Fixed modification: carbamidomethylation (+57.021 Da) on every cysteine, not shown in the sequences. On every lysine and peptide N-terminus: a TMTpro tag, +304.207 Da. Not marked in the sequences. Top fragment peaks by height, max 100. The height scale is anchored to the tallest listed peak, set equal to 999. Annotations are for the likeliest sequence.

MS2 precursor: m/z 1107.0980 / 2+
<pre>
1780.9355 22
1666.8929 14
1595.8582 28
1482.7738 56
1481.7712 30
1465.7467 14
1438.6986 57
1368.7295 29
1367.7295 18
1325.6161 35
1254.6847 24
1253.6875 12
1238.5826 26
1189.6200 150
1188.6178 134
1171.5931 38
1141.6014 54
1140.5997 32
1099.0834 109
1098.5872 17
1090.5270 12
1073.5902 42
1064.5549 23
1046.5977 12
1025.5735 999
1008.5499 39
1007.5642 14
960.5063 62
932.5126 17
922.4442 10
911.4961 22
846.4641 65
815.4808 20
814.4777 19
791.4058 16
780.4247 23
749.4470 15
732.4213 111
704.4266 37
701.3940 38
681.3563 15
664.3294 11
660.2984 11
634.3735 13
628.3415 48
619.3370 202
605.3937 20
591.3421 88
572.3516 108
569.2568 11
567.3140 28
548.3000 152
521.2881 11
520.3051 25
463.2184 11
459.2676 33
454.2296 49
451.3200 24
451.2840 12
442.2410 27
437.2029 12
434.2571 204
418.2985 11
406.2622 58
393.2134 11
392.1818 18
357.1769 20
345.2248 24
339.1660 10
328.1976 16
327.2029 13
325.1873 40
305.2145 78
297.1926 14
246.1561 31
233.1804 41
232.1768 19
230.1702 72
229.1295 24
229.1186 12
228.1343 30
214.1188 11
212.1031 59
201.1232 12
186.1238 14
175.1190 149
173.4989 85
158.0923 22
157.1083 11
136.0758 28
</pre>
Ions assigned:
- y1, 175.12
- y2, 246.16
- y3, 345.22
- y4, 459.27
- y5, 572.35
- y6, 701.39
- y7, 814.48
- y9, 1025.57
- y10, 1140.60
- y11, 1253.69
- y12, 1367.73
- y13, 1481.77
- b1, 434.26
- b2, 548.30
- b3, 619.34
- b4, 732.42
- b5, 846.46
- b6, 960.51
- b7, 1073.59
- b8, 1188.62
- y1-H2O, 157.11
- y1-NH3, 158.09
- y2-NH3, 229.13
- y3-NH3, 328.20
- y4-NH3, 442.24
- y8-NH3, 911.50
- y9-H2O, 1007.56
- y9-NH3, 1008.55
- b8-NH3, 1171.59
- a1, 406.26
- a2, 520.31
- a3, 591.34
- a4, 704.43
- a6, 932.51
- parent-NH3^2, 1098.59
- internal NV-CO, 186.12
- internal LD-CO, 201.12
- internal PN, 212.10
- internal NV, 214.12
- internal LN, 228.13
- internal LD, 229.12
- internal PNI, 325.19
- internal LNV, 327.20
- internal NIE-H2O, 339.17
- internal NIE, 357.18
- internal PNIE, 454.23
- internal PNIEL, 567.31
- internal PNIELN, 681.36
- whole tag, 305.21
- b8 13C, 1189.62
- y12 13C, 1368.73
Hits:
#1 ENALNNLDPNIELNVAR, almost certain, 99%
Chemical formula: C88[13C]7H158N26[15N]2O32; Monoisotopic mass: 2212.1772 Da; Matched intensity: 77%; Bonds covered: 15 of 16; Protein match: Dystrobrevin, alpha (Dtna, A0A8I6AQU5); Precursor neutral mass: 2212.181 Da; Order not shown by the fragments: P9-N10

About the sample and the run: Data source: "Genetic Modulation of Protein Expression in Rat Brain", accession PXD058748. The specimen is from Rattus norvegicus. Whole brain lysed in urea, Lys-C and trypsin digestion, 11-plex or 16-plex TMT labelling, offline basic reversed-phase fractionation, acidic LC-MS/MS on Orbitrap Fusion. Recorded for this sample: material: whole brain. The digesting enzyme was trypsin. MS instrument: Orbitrap Fusion | fragmentation: HCD.